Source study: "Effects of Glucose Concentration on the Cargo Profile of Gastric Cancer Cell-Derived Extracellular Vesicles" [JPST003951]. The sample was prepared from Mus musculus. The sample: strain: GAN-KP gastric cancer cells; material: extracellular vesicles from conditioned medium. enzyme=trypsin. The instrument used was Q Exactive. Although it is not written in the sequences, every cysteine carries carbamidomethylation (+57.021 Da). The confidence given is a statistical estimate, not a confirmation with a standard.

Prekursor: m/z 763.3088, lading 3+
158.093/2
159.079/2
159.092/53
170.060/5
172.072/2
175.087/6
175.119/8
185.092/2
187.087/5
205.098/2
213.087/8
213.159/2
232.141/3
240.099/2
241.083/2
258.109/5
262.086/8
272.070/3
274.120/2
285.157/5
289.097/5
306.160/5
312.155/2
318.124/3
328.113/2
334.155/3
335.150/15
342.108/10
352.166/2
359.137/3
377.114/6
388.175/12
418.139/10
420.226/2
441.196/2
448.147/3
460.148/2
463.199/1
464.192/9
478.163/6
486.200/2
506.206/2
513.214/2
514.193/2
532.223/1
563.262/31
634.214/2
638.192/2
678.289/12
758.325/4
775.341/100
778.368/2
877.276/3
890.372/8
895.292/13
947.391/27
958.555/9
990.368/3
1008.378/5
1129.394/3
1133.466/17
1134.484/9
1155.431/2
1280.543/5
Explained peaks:
  175.119 y1 +R
  335.150 y2 +C
  464.192 y3 +E
  563.262 y4 +V
  678.289 y5 +D
  775.341 y6 +P
  388.175 y6²⁺
  890.372 y7 +D
  947.391 y8 +G
  1133.466 y9 +W
  1280.543 y10 +F
  262.086 b2 +TC
  478.163 b4 +SE
  638.192 b5 +C
  895.292 b7 +QE
  1008.378 b8 +L
  158.093 y1-NH3
  318.124 y2-NH3
  460.148 b4-H2O
  877.276 b7-H2O
  990.368 b8-H2O
  185.092 int. DP-CO
  213.087 int. DP
  240.099 int. QE-H2O
  258.109 int. QE
  289.097 int. CQ
  306.160 int. FW-CO
  312.155 int. PDV
  328.113 int. DPD
  334.155 int. FW
  359.137 int. WGD
  377.114 int. CSE
  418.139 int. ECQ
  441.196 int. PDVE
  506.206 int. FWGD
  159.092 immonium W
ID: TCSECQELFWGDPDVECR 99%
PTMs: only the fixed ones; Elemental formula: C94H138N26O35S3; Calculated mass: 2286.8980 Da; Mass error: +2.9 ppm; Matched intensity: 81%; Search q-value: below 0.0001; Protein: Laminin subunit beta-1 (Lamb1, P02469); Residues: 1113-1130; Residues the ladder does not order: T1-C2, S3-E4, Q6-E7